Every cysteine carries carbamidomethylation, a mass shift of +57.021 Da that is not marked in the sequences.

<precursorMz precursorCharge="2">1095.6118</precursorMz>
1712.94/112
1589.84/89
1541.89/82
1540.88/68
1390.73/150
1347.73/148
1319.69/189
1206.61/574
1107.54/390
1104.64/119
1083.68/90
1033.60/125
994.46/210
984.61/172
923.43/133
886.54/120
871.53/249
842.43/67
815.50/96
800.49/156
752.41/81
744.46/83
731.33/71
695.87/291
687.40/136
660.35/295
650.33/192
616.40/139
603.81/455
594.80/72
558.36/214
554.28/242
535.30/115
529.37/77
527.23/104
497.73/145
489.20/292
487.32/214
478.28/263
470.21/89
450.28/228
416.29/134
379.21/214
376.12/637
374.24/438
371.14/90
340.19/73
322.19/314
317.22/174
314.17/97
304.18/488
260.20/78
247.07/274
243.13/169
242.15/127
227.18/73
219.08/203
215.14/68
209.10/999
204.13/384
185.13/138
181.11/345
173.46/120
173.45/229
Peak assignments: 204.13 [y(2)]; 317.22 [y(3)]; 374.24 [y(4)]; 487.32 [y(5)]; 558.36 [y(6)]; 687.40 [y(7)]; 800.49 [y(8)]; 871.53 [y(9)]; 984.61 [y(10)]; 1083.68 [y(11)]; 1712.94 [y(18)]; 209.10 [b(2)]; 322.19 [b(3)]; 379.21 [b(4)]; 478.28 [b(5)]; 535.30 [b(6)]; 650.33 [b(7)]; 923.43 [b(10)]; 994.46 [b(11)]; 497.73 [b(11)++]; 1107.54 [b(12)]; 554.28 [b(12)++]; 1206.61 [b(13)]; 603.81 [b(13)++]; 1319.69 [b(14)]; 660.35 [b(14)++]; 1390.73 [b(15)]; 695.87 [b(15)++]; 752.41 [b(16)++]; 304.18 [b(3)-H2O]; 594.80 [b(13)-H2O++]; 181.11 [a(2)]; 450.28 [a(5)]; 185.13 [internal-AI]; 215.14 [internal-LE-CO]; 242.15 [internal-AIG]; 243.13 [internal-LE]; 314.17 [internal-ALE]
Suggested sequence: HAIGVGN[Deamidated]GTDALVIALEALGIGK (0.99)
Modified residues: deamidation on N7 | Elemental formula: C97H164N26O31 | Matched intensity: 72% | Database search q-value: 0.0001 | From protein: DegT/DnrJ/EryC1/StrS aminotransferase family protein (degT, D5RFH1) | Protein positions: 60-82 | Stretches of unproven order: H1-A2, G8-D10, G22-K23

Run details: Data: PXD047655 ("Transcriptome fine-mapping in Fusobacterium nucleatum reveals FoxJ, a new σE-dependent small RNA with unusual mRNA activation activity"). Source species: Fusobacterium nucleatum subsp. nucleatum ATCC 23726. Recorded for this sample: strain: ATCC 23726; material: cells; genome: NZ_CP028109.1. The sample was digested using trypsin. Spectra from Orbitrap Fusion, fragmentation method HCD.